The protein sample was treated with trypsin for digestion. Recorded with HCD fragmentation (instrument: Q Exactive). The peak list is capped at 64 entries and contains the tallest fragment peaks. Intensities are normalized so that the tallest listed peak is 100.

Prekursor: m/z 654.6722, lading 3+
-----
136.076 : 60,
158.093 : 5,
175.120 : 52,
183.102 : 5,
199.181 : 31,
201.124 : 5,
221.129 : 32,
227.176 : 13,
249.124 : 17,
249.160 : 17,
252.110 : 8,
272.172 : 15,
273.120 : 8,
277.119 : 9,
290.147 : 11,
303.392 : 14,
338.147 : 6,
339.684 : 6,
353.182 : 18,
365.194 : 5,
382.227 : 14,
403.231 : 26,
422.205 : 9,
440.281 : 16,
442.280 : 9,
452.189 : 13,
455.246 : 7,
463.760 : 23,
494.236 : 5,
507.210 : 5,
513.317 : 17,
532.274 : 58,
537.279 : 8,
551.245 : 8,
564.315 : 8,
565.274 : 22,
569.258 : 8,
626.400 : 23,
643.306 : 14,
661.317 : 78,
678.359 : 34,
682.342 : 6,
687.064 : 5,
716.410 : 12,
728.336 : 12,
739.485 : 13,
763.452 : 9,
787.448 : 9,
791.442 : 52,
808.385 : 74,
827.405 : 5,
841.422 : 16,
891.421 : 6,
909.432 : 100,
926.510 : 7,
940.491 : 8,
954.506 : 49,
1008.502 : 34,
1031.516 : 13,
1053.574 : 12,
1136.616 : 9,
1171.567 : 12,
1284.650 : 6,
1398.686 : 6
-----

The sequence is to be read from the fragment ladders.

Precursor at m/z 654.6722 and 3+, hence neutral mass 1960.995 Da.

y ladder from the C-terminus, baseline water + proton = 19.018:
y1 175.120: +156.102 = R
y2 290.147: +115.027 = D
y3 403.231: +113.084 = L/I
y4 532.274: +129.043 = E
y5 661.317: +129.043 = E
y6 808.385: +147.068 = F
y7 909.432: +101.047 = T
y8 1008.502: +99.070 = V
y9 1171.567: +163.065 = Y
y10 1284.650: +113.083 = L/I
y11 1398.686: +114.036 = N
Intact peptide (MH+) less the final y ion: 563.32 = a gap that this step does not resolve

The b series goes from the N-terminus, and its starting value is a proton (1.007):
b2 227.176: +226.169 = maybe L/I + L/I
b(n) 564.315: +337.139 = a gap that this step does not resolve
b(n) 678.359: +114.044 = N
b(n) 791.442: +113.083 = L/I
b(n) 954.506: +163.064 = Y
b(n) 1053.574: +99.068 = V

That gives {226.169}{337.139}NLYVTFEELDR; these steps do not settle the rest. Leu and Ile weigh the same, so both are written L.

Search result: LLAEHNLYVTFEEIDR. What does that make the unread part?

226.169: LL, 226.168 by calculation
337.139: AEH, 337.139 by calculation
Its calculated mass is 1960.989 Da, and the precursor gives 1960.995.

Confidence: firm
Peak assignments:
- Y immonium, 136.076
- y1-NH3, 158.093
- y1, 175.120
- a2, 199.181
- int(VT), 201.124
- int(TF-CO), 221.129
- b2, 227.176
- int(TF), 249.124
- int(HN), 252.110
- y2-NH3, 273.120
- int(FE), 277.119
- y2, 290.147
- int(AEH), 338.147
- b6++, 339.684
- int(HNL), 365.194
- y3, 403.231
- int(AEHN), 452.189
- int(EHNL), 494.236
- int(TFEE), 507.210
- y4, 532.274
- b5, 564.315
- y5-H2O, 643.306
- y5, 661.317
- b6, 678.359
- a7, 763.452
- b7, 791.442
- y6, 808.385
- y7-H2O, 891.421
- y7, 909.432
- a8, 926.510
- b8, 954.506
- y8, 1008.502
- b9, 1053.574
- b10-H2O, 1136.616
- y9, 1171.567
- y10, 1284.650
- y11, 1398.686